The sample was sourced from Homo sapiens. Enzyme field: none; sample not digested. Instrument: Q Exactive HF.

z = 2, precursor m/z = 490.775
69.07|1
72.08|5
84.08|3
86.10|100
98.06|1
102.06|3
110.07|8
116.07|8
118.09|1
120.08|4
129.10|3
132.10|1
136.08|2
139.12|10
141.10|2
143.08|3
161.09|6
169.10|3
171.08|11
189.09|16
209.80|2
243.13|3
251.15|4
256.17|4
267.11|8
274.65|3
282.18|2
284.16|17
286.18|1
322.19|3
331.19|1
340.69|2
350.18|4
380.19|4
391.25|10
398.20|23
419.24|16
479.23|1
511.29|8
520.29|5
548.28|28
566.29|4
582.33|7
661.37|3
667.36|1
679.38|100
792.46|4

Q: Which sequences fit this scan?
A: STIPALHEI
Confidence: very high

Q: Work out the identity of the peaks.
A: immonium L/I (86.10) | immonium E (102.06) | immonium H (110.07) | y1 (132.10) | internal-PA-28 (141.10) | a2 (161.09) | internal-PA (169.10) | b2-18 (171.08) | b2 (189.09) | y2-18 (243.13) | internal-LH (251.15) | internal-HE (267.11) | internal-IPA (282.18) | b3-18 (284.16) | internal-ALH (322.19) | y6-18(2+) (331.19) | y3-18 (380.19) | y3 (398.20) | internal-PALH (419.24) | y4 (511.29) | internal-PALHE (548.28) | y5 (582.33) | y6-18 (661.37) | y6 (679.38) | y7 (792.46)

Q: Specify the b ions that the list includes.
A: b2.

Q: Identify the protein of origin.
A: Mucin-16 (MUC16, Q8WXI7), residues 10343 to 10351.

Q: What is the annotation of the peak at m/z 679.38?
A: The peak at m/z 679.38 is the ion y6, which here means the last 6 residues (PALHEI), charge 1+.